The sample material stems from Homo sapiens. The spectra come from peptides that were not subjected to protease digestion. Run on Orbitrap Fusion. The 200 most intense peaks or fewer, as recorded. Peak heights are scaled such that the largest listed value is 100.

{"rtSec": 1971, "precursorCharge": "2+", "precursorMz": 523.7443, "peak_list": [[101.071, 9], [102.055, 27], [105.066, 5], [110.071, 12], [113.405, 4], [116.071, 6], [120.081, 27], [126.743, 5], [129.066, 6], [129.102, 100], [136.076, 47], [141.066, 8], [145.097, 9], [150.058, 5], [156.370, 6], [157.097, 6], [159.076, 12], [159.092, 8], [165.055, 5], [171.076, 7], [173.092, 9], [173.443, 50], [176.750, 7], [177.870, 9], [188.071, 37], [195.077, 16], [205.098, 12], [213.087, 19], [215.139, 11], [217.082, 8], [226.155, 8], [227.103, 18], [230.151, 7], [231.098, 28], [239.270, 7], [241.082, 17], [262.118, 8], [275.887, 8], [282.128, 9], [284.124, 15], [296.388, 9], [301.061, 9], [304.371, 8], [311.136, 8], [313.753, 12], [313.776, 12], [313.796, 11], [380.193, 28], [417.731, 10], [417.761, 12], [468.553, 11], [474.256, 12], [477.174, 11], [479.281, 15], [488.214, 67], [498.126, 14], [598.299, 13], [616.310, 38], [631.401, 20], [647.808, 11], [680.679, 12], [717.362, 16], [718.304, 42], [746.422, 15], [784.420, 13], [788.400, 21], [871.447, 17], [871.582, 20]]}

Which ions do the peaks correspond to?
- a1+, 102.06
- W immonium, 159.09
- y1+, 205.10
- a2+, 231.10
- b2-H2O+, 241.08
- y2+, 262.12
- PEG internal, 284.12
- y4+, 488.21
- y5-H2O+, 598.30
- y5+, 616.31
- y6+, 717.36
- y7+, 788.40

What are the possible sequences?
EEATKPEGW 0.99

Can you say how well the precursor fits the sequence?
By calculation the m/z is 523.7431, which means an error of +2.3 ppm.

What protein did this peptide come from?
Calnexin (CANX, P27824), residues 315 to 323.

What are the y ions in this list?
y1, y2, y4, y5, y6 and y7.